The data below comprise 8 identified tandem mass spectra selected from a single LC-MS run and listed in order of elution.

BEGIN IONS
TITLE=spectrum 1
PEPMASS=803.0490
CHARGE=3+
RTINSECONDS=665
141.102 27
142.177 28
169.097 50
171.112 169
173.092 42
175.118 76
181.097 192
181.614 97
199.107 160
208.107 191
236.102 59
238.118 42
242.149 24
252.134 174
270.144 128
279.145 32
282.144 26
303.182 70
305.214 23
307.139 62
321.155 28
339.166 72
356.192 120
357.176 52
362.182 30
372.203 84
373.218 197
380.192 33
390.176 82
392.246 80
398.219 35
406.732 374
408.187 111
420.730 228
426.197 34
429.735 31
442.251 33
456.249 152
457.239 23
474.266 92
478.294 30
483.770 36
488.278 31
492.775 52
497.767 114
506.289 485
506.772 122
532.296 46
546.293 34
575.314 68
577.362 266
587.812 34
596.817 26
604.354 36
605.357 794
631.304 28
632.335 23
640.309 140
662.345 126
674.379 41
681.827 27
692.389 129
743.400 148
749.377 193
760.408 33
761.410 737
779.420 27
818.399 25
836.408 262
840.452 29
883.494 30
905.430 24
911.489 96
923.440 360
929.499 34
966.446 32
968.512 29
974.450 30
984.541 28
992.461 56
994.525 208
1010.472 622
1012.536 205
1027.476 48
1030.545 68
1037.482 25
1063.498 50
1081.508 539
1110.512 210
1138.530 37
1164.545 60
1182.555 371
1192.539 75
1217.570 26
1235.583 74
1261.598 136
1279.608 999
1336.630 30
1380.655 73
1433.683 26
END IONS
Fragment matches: 175.118: y1; 373.218: y3; 474.266: y4; 575.314: y5; 662.345: y6; 749.377: y7; 836.408: y8; 923.440: y9; 1010.472: y10; 1081.508: y11; 1182.555: y12; 1279.608: y13; 640.309: y13^2; 1380.655: y14; 392.246: b1; 506.289: b2; 605.357: b3; 692.389: b4; 1027.476: b7; 356.192: y3-NH3; 457.239: y4-NH3; 818.399: y8-H2O; 905.430: y9-H2O; 992.461: y10-H2O; 1063.498: y11-H2O; 1164.545: y12-H2O; 1261.598: y13-H2O; 631.304: y13-H2O^2; 681.827: y14-H2O^2; 1433.683: y15-H2O; 488.278: b2-H2O; 674.379: b4-H2O; 761.410: b5-H3PO4; 929.499: b7-H3PO4; 1030.545: b8-H3PO4; 1110.512: b8-H2O; 478.294: a2; 577.362: a3; 141.102: int. PA-CO; 169.097: int. PA; 171.112: int. TP-CO; 173.092: int. AT; 181.097: int. TP-H2O; 199.107: int. TP; 252.134: int. PAT-H2O; 270.144: int. PAT; 357.176: int. PTAS; 305.214: intact tag
Top candidate: (tmtpro)-SNVSS(ph)PATPTASSSSSTTPTR
How sure: 0.99
Also possible: -

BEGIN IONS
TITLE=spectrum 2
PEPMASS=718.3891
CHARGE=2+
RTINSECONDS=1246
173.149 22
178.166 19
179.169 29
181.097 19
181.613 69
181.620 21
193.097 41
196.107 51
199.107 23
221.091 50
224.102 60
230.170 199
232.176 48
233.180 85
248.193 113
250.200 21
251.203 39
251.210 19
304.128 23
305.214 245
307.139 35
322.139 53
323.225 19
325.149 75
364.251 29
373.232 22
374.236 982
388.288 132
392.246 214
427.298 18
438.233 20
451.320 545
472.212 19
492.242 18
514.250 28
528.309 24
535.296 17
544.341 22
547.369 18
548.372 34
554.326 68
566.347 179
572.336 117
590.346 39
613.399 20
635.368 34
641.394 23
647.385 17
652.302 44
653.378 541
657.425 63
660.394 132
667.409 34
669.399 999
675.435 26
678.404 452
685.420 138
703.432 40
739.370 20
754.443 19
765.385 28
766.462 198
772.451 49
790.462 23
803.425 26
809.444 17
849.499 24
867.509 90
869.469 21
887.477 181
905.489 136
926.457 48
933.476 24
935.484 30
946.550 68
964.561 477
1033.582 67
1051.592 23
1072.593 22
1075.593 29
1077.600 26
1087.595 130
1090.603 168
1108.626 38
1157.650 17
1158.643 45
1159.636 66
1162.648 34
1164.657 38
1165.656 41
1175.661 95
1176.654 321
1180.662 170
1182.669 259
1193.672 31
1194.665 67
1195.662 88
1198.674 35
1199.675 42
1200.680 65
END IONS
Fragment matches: 451.320: y1; 566.347: y2; 653.378: y3; 766.462: y4; 867.509: y5; 964.561: y6; 472.212: b1; 635.368: y3-H2O; 849.499: y5-H2O; 946.550: y6-H2O; 572.336: b3-H3PO4; 652.302: b3-H2O; 685.420: b4-H3PO4; 765.385: b4-H2O; 772.451: b5-H3PO4; 887.477: b6-H3PO4; 669.399: precursor-H3PO4^2; 514.250: int. PTISD; 305.214: intact tag
Top candidate: (tmtpro)-S(ph)PTISDK(tmtpro)
How sure: 0.99
Also possible: -

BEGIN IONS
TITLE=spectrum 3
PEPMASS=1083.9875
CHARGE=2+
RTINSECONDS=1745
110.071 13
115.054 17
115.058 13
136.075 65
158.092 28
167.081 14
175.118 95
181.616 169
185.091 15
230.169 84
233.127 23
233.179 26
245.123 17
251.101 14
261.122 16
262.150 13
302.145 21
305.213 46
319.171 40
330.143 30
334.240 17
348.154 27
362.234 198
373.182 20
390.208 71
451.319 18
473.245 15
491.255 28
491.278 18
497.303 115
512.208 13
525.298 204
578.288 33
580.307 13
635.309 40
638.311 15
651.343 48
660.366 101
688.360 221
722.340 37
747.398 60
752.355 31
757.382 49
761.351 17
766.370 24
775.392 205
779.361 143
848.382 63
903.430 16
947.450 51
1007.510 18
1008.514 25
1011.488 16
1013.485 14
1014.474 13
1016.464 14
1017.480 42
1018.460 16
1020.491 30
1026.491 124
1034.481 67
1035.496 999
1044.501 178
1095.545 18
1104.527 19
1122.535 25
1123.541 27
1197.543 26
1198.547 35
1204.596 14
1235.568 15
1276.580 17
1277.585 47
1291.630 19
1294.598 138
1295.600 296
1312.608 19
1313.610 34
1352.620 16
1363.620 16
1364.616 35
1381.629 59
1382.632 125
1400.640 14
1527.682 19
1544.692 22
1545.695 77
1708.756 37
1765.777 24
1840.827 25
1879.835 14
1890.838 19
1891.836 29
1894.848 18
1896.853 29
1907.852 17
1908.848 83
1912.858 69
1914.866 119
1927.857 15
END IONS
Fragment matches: 175.118: y1; 262.150: y2; 319.171: y3; 390.208: y4; 491.255: y5; 578.288: y6; 635.309: y7; 722.340: y8; 779.361: y9; 362.234: b1; 525.298: b2; 688.360: b3; 775.392: b4; 1122.535: b7; 158.092: y1-NH3; 245.123: y2-NH3; 302.145: y3-NH3; 373.182: y4-NH3; 473.245: y5-H2O; 761.351: y9-H2O; 848.382: y10-H3PO4; 947.450: y11-H3PO4; 1034.481: y12-H3PO4; 1197.543: y13-H3PO4; 1294.598: y14-H3PO4; 1381.629: y15-H3PO4; 1544.692: y16-H3PO4; 757.382: b4-H2O; 1104.527: b7-H2O; 334.240: a1; 497.303: a2; 660.366: a3; 747.398: a4; 167.081: int. SP-H2O; 185.091: int. SP; 233.127: int. PY-CO; 251.101: int. YS; 261.122: int. PY; 330.143: int. YSP-H2O; 348.154: int. YSP; 136.075: Y immonium; 305.213: intact tag; 1123.541: b7 M+1; 1198.547: y13-H3PO4 M+1
Top candidate: (tmtpro)-GYYSPYSVS(ph)GSGSTAGSR
How sure: 0.99
Also possible: -

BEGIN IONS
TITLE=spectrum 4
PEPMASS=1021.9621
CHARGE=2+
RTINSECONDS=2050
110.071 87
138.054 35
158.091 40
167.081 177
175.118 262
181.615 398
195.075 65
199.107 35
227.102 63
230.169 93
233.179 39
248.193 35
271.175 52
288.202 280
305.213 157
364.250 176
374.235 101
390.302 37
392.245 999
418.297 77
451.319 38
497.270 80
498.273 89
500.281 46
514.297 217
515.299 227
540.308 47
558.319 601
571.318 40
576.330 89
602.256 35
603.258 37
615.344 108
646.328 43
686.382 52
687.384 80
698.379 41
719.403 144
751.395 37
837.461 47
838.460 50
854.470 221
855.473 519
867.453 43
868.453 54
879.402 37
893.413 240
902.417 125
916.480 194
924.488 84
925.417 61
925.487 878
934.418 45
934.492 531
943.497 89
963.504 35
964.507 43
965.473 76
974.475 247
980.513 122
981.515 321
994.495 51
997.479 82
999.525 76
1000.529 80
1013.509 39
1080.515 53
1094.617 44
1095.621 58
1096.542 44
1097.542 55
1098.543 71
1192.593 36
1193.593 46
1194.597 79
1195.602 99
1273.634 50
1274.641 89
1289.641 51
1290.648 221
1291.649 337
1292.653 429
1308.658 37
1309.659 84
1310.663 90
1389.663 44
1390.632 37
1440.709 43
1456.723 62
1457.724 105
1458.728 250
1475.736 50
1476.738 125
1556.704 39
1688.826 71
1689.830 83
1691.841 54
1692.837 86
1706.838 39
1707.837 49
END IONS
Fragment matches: 175.118: y1; 288.202: y2; 514.297: y4; 615.344: y5; 686.382: y6; 854.470: y8; 392.245: b1; 158.091: y1-NH3; 271.175: y2-NH3; 497.270: y4-NH3; 980.513: y10-H3PO4; 1192.593: y12-H3PO4; 1289.641: y13-H3PO4; 558.319: b3-H3PO4; 867.453: b6-H3PO4; 364.250: a1; 305.213: intact tag; 1193.593: y12-H3PO4 M+1
Top candidate: (tmtpro)-SPS(ph)PPDGS(ph)PAATPEIR
How sure: 0.98
Also possible: -

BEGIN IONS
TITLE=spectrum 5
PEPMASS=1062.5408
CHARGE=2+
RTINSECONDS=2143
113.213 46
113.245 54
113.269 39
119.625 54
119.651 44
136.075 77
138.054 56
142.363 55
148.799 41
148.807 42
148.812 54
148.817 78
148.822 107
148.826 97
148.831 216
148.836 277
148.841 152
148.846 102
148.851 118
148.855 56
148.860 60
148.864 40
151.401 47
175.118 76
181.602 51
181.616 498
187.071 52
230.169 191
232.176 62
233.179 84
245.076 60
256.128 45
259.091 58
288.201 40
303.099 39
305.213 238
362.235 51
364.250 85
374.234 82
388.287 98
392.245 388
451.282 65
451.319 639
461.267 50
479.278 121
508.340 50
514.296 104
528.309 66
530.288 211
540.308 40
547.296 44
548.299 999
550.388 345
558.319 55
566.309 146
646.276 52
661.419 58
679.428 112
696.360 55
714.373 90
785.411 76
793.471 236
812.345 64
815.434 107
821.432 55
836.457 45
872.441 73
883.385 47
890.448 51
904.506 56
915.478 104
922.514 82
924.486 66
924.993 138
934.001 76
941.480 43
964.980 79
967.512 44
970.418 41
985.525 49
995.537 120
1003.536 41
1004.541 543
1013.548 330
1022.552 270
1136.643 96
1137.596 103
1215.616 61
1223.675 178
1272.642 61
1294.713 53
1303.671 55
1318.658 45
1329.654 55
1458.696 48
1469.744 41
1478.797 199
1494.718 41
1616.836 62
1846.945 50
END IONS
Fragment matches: 451.319: y1; 550.388: y2; 679.428: y3; 793.471: y4; 922.514: y5; 1136.643: y7; 1223.675: y8; 1294.713: y9; 1478.797: y11; 392.245: b1; 479.278: b2; 646.276: b3; 661.419: y3-H2O; 904.506: y5-H2O; 461.267: b2-H2O; 548.299: b3-H3PO4; 812.345: b5-H2O; 883.385: b6-H2O; 890.448: b7-H3PO4; 970.418: b7-H2O; 1003.536: b8-H3PO4; 364.250: a1; 451.282: a2; 1013.548: precursor-H3PO4^2; 256.128: int. PSA; 305.213: intact tag
Top candidate: (tmtpro)-SSS(ph)PSASLTENEVK(tmtpro)
How sure: 0.98
Also possible: -

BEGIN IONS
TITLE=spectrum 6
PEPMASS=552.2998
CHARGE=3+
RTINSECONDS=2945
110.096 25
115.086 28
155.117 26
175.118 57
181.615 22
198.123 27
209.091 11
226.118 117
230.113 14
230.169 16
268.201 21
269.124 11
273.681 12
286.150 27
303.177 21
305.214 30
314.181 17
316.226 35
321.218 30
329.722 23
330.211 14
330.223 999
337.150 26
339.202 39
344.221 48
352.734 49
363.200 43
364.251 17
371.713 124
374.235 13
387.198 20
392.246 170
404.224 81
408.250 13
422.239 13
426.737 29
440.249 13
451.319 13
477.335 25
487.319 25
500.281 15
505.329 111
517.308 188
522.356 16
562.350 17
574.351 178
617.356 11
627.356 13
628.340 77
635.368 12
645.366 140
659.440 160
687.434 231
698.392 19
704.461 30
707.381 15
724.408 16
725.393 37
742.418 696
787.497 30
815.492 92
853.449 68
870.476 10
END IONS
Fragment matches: 175.118: y1; 303.177: y2; 404.224: y3; 517.308: y4; 645.366: y5; 742.418: y6; 371.713: y6^2; 870.476: y7; 392.246: b1; 505.329: b2; 286.150: y2-NH3; 387.198: y3-NH3; 500.281: y4-NH3; 627.356: y5-H2O; 628.340: y5-NH3; 314.181: y5-H2O^2; 724.408: y6-H2O; 725.393: y6-NH3; 363.200: y6-NH3^2; 853.449: y7-NH3; 426.737: y7-H2O^2; 487.319: b2-H2O; 574.351: b3-H3PO4; 687.434: b4-H3PO4; 815.492: b5-H3PO4; 364.251: a1; 477.335: a2; 198.123: int. QP-CO; 226.118: int. QP; 230.113: int. TQ; 339.202: int. LQP; 440.249: int. PQLT; 305.214: intact tag
Top candidate: (tmtpro)-SLS(ph)LQPQLTQR
How sure: 0.99
Also possible: -

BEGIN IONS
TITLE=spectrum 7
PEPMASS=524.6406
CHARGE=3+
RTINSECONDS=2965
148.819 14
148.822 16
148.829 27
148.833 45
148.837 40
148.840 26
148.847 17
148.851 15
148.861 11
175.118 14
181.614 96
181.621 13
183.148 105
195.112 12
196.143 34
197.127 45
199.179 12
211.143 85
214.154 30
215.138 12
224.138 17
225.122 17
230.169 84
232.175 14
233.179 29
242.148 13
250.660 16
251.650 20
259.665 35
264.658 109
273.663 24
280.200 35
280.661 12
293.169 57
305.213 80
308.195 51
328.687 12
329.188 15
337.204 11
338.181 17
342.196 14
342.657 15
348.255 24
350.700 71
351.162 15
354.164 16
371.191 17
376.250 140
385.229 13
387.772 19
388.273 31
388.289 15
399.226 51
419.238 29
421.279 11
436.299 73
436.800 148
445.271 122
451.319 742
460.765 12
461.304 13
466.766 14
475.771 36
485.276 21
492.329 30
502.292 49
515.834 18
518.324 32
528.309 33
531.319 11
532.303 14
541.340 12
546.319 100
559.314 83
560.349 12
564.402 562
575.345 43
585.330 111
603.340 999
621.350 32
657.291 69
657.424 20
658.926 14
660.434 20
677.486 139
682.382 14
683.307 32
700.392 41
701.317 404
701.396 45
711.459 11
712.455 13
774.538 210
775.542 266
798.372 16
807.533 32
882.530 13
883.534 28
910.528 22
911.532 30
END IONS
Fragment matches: 451.319: y1; 564.402: y2; 677.486: y3; 774.538: y4; 387.772: y4^2; 436.299: y5^2; 376.250: b1; 701.317: b4; 798.372: b5; 445.271: b2-H3PO4; 546.319: b3-H3PO4; 603.340: b4-H3PO4; 683.307: b4-H2O; 700.392: b5-H3PO4; 910.528: b7-H3PO4; 348.255: a1; 183.148: int. PL-CO; 195.112: int. PP; 211.143: int. PL; 308.195: int. PPL; 421.279: int. PPLI; 305.213: intact tag
Top candidate: (tmtpro)-AS(ph)TGPPLIK(tmtpro)
How sure: 0.95
Also possible: -

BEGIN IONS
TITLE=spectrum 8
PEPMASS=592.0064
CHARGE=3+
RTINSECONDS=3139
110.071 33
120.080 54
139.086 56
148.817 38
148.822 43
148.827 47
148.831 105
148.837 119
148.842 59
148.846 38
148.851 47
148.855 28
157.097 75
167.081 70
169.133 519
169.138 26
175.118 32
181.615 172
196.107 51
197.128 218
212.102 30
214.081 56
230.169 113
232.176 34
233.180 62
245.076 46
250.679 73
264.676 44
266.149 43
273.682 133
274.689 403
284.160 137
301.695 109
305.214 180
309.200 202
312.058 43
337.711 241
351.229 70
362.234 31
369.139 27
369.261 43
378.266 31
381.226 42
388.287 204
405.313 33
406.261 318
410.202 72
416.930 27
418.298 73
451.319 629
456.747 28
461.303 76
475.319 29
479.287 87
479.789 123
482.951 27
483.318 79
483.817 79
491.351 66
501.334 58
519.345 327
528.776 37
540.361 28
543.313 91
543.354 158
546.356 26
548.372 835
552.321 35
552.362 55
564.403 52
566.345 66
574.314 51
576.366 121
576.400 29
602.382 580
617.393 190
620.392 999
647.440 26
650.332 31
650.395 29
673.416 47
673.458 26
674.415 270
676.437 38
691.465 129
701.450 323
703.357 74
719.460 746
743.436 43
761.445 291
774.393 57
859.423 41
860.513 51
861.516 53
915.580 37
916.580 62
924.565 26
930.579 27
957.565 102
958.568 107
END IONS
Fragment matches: 451.319: y1; 548.372: y2; 274.689: y2^2; 859.423: y5; 406.261: b1; 519.345: b2; 620.392: b3; 719.460: b4; 915.580: b6; 617.393: y3-H3PO4; 309.200: y3-H3PO4^2; 674.415: y4-H3PO4; 337.711: y4-H3PO4^2; 761.445: y5-H3PO4; 381.226: y5-H3PO4^2; 860.513: y6-H3PO4; 957.565: y7-H3PO4; 479.287: y7-H3PO4^2; 501.334: b2-H2O; 602.382: b3-H2O; 701.450: b4-H2O; 378.266: a1; 491.351: a2; 691.465: a4; 169.133: int. VP-CO; 197.128: int. VP; 266.149: int. PVS-H2O; 284.160: int. PVS; 312.058: int. SGS(ph); 305.214: intact tag; 861.516: y6-H3PO4 M+1; 958.568: y7-H3PO4 M+1
Top candidate: (tmtpro)-TITVPVSGS(ph)PK(tmtpro)
How sure: 0.99
Also possible: -

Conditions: Sample: Homo sapiens. Conditions of this sample: strain: RPE1; material: cells; tmt mix: wild type and Cdh1 mutant, barasertib and untreated. Digestion protease: trypsin. Which instrument and fragmentation? Orbitrap Eclipse and HCD.